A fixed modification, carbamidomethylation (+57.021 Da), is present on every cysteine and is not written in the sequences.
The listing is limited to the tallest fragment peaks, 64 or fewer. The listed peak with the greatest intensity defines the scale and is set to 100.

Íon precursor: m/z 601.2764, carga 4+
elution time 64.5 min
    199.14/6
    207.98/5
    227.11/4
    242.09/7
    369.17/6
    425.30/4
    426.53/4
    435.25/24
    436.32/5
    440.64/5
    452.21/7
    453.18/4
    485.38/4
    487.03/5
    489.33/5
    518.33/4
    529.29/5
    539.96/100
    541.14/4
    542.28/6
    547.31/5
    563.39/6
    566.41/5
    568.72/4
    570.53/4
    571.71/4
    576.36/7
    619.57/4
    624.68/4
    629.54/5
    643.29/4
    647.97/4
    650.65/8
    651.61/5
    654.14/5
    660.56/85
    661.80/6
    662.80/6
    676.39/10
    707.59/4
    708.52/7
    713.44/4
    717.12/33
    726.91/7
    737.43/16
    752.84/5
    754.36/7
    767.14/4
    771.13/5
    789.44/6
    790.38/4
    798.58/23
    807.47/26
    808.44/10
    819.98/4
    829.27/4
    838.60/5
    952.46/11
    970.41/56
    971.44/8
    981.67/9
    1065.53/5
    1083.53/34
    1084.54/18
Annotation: 435.25 is y3 | 436.32 is y3 isotope | 529.29 is b6-H2O | 539.96 is y9++ | 547.31 is b6 | 563.39 is y4 | 660.56 is y11++ | 676.39 is b7 | 717.12 is y12++ | 737.43 is y6 | 798.58 is y13++ | 807.47 is b8 | 808.44 is b8 isotope | 952.46 is b9-H2O | 970.41 is b9 | 971.44 is b9 isotope | 981.67 is y8 | 1083.53 is b10 | 1084.54 is b10 isotope
Best candidate: N(+0.98)GGETSEMYLIQPEDSSKPYR, probable
Monoisotopic mass: 2401.0744 Da; Precursor mass error: +0.9 ppm; Intensity explained: 68%; Bond coverage: 10 of 20; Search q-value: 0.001; Precursor neutral mass: 2401.076 Da

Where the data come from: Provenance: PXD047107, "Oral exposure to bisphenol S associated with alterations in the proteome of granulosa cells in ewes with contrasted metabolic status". Organism of origin: Ovis aries. The digest was prepared with trypsin. Measured on LTQ Orbitrap Velos. Expect fragment mass errors of up to 0.5 m/z.